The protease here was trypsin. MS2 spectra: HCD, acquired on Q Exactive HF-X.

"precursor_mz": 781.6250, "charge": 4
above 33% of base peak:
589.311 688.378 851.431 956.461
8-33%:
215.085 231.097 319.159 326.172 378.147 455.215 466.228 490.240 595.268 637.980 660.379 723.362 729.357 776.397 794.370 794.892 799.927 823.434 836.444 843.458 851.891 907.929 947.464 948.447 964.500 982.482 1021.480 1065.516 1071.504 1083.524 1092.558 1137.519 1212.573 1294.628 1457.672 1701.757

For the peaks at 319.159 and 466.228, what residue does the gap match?
The spacing comes out at 147.069. That corresponds to phenylalanine (F), residue mass 147.068.

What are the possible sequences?
  RGFEVVYMTEPIDEYCVQQLKEFDGK (high, 99%)

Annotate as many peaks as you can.
int TE (231.097); y3 (319.159); int PID (326.172); y4 (466.228); b4 (490.240); b5 (589.311); y5 (595.268); y16³⁺ (637.980); a6 (660.379); b6 (688.378); y6 (723.362); y12²⁺ (729.357); y7 (836.444); b7 (851.431); y15²⁺ (907.929); y16-H2O²⁺ (947.464); y16²⁺ (956.461); y8 (964.500); b8 (982.482); b9-H2O (1065.516); y18²⁺ (1071.504); b9 (1083.524); y9 (1092.558); b10 (1212.573); y11 (1294.628); y14 (1701.757)

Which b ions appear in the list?
b4, b5, b6, b7, b8, b9 and b10.

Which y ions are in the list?
y3, y4, y5, y6, y7, y8, y9, y11, y12, y14, y15, y16 and y18.

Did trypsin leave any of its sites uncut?
The chain stayed uncut after R1 and K21, which makes 2.